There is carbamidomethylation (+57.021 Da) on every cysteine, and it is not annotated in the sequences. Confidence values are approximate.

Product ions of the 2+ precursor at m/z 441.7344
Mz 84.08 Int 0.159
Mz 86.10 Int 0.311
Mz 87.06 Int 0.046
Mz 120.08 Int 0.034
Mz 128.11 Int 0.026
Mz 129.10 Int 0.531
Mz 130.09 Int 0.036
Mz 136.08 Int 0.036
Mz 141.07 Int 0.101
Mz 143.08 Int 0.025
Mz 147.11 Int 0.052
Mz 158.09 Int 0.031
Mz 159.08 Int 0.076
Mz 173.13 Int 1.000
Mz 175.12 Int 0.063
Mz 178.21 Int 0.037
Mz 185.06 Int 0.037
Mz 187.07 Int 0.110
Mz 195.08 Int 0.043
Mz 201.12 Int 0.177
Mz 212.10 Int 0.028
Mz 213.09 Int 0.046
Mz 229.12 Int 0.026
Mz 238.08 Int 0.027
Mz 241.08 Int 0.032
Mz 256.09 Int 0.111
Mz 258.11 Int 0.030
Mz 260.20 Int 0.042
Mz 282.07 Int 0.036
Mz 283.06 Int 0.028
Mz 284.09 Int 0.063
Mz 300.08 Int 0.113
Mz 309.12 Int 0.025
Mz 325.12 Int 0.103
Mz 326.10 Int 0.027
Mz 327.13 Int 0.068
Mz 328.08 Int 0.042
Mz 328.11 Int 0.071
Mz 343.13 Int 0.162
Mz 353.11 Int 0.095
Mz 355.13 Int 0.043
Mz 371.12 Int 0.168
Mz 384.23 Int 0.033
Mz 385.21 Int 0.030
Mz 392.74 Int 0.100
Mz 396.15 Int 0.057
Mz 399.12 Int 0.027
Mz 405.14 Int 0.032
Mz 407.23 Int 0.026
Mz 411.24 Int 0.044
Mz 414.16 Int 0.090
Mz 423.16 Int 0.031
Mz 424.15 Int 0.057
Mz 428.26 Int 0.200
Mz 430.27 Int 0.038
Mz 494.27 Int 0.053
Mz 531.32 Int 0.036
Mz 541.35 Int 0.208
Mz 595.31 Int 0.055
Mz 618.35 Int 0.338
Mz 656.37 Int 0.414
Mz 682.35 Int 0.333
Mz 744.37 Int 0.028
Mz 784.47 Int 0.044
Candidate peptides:
1) SLSTSM(ox)LK | almost certain
Chemical formula: C36H67N9O14S
Theoretical neutral mass: 881.4528 Da
Intensity explained: 49%
Backbone bonds with an ion: 6 of 7
Measured neutral mass: 881.454 Da
Residues whose order the peaks leave open: S1-L2
Peak annotations:
mz,ion
147.11,y1
260.20,y2
407.23,y3
494.27,y4
595.31,y5
682.35,y6
201.12,b2
129.10,y1-H2O
130.09,y1-NH3
430.27,y4-CH4SO
531.32,y5-CH4SO
618.35,y6-CH4SO
173.13,a2
423.16,int. STSM(ox)
84.08,immonium K-NH3
86.10,immonium L/I

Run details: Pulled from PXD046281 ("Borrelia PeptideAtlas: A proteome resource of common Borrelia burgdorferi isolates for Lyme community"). Material from Borreliella burgdorferi was analysed. Recorded for this sample: run type: fraction series; strain: B31-5A4; extract: total proteome, high pH reversed-phase fractionation; fraction: fraction 4.